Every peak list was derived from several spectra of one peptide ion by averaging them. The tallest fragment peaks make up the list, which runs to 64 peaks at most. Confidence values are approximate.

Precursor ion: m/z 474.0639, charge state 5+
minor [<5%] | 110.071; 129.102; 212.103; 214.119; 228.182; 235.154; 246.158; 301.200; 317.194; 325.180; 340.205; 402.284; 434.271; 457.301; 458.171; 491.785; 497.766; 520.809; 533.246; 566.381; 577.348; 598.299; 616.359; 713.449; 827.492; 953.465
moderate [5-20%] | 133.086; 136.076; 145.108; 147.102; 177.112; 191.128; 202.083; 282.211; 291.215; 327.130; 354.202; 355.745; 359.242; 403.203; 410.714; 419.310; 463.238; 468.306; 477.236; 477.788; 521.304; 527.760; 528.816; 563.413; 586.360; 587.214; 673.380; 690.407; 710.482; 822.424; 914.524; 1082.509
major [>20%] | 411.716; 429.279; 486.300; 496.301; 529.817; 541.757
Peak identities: 291.215 (y1+), 563.413 (y2+), 282.211 (y2++), 710.482 (y3+), 355.745 (y3++), 429.279 (y4++), 486.300 (y5++), 529.817 (y6++), 586.360 (y7++), 246.158 (b1+), 359.242 (b2+), 496.301 (b3+), 354.202 (b5++), 822.424 (b6+), 411.716 (b6++), 953.465 (b7+), 477.236 (b7++), 1082.509 (b8+), 541.757 (b8++), 598.299 (b9++), 477.788 (y5-NH3++), 520.809 (y6-H2O++), 521.304 (y6-NH3++), 577.348 (y7-H2O++), 403.203 (b6-NH3++), 533.246 (b8-NH3++), 468.306 (a3+), 202.083 (internal SN), 212.103 (internal PN), 327.130 (internal PND), 458.171 (internal PNDM), 587.214 (internal PNDME), 110.071 (imm(H)), 145.108 (tag ion)
Ranked matches:
- [iTRAQ4plex]-TLHPNDMEILSNFFK[iTRAQ4plex]K[iTRAQ4plex] (high)
Chemical formula: C100[13C]9H172N25[15N]3O28S
Monoisotopic mass: 2365.2830 Da
Bond coverage: 14 of 15
Stretches of unproven order: P4-N5

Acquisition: The biological material was derived from Plasmodium falciparum. The experiment used HCD for fragmentation.